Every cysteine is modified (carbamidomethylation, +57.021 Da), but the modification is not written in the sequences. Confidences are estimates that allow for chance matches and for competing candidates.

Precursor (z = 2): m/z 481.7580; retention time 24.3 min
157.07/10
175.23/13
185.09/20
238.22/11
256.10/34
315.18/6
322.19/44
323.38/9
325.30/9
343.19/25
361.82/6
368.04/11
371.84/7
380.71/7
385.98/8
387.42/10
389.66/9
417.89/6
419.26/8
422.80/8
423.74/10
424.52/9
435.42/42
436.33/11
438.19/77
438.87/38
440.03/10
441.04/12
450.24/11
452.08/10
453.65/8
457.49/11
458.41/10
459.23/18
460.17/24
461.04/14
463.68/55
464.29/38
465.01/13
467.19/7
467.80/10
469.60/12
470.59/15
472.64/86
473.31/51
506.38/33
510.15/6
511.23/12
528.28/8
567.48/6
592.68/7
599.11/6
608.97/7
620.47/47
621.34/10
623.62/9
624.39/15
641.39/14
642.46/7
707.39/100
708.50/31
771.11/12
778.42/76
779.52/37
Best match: SPASNAIFR
How sure: 99%
Modifications: none | Formula: C42H67N13O13 | Error: +3.4 ppm | Explained intensity: 60% | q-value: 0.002 | Protein: aspartate--tRNA ligase (Tb06.28P18.1030, Q585M3) | Species: Trypanosoma brucei | Residues whose order the peaks leave open: none
Peak labels:
a2 or y1-H2O	157.07
y1	175.23
b2	185.09
b3-H2O	238.22
b3	256.10
a4	315.18
y2	322.19
b4	343.19
y7-H2O++	380.71
y3	435.42
y3 isotope	436.33
y8++	438.19
p-H2O++	472.64
y4	506.38
b6-H2O	510.15
b6-NH3	511.23
b6	528.28
y5	620.47
y5 isotope	621.34
b7-NH3	624.39
b7	641.39
b7 isotope	642.46
y6	707.39
y6 isotope	708.50
y7	778.42
y7 isotope	779.52

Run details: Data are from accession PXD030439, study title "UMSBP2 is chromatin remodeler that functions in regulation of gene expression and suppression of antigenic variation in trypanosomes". The material is from Trypanosoma brucei. Cell lysate passed over TbUMSBP2 affinity column; high-salt eluates separated by SDS-PAGE, bands excised and trypsin-digested; peptides analysed by LC-MS/MS on LTQ Orbitrap. Experimental condition: material: cell lysate; treatment: affinity pull-down with TbUMSBP2 bait; extract: high-salt eluate, SDS-PAGE gel band, tryptic digest. The digestion used trypsin. For these measurements the instrument was LTQ Orbitrap and fragmentation was done by CID. The fragment scans are low resolution (about ±0.5 m/z).